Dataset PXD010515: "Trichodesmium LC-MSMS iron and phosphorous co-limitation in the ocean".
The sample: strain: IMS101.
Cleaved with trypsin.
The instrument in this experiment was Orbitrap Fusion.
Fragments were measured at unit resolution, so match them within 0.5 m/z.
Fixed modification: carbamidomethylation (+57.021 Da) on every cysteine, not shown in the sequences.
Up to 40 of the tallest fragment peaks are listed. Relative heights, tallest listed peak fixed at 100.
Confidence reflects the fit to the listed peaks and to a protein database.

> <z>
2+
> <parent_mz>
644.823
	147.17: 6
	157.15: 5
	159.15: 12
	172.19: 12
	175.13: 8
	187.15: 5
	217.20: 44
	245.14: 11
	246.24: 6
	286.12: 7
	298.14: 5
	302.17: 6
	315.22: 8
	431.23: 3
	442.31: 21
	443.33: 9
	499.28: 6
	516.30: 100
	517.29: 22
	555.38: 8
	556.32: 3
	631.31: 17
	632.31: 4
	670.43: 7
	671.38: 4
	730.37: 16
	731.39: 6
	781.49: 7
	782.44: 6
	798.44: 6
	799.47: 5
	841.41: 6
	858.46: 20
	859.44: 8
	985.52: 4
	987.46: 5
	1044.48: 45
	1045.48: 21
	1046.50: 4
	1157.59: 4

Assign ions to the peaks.
175.13 -> y1, 516.30 -> y4, 631.31 -> y5, 730.37 -> y6, 858.46 -> y7, 987.46 -> y8, 1044.48 -> y9, 1157.59 -> y10, 245.14 -> b2, 302.17 -> b3, 431.23 -> b4, 157.15 -> y1-H2O, 499.28 -> y4-NH3, 841.41 -> y7-NH3, 217.20 -> a2, 517.29 -> y4 iso1, 632.31 -> y5 iso1, 731.39 -> y6 iso1, 859.44 -> y7 iso1, 1045.48 -> y9 iso1

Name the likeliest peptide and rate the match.
MLGEQVDPLMR, 99%

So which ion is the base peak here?
The peak at m/z 516.30 belongs to y4, i.e. the last 4 residues (PLMR), charge 1+.

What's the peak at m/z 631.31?
At m/z 631.31 the ion is y5, which denotes the last 5 residues (DPLMR), charge 1+.

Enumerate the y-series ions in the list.
y1, y4, y5, y6, y7, y8, y9 and y10.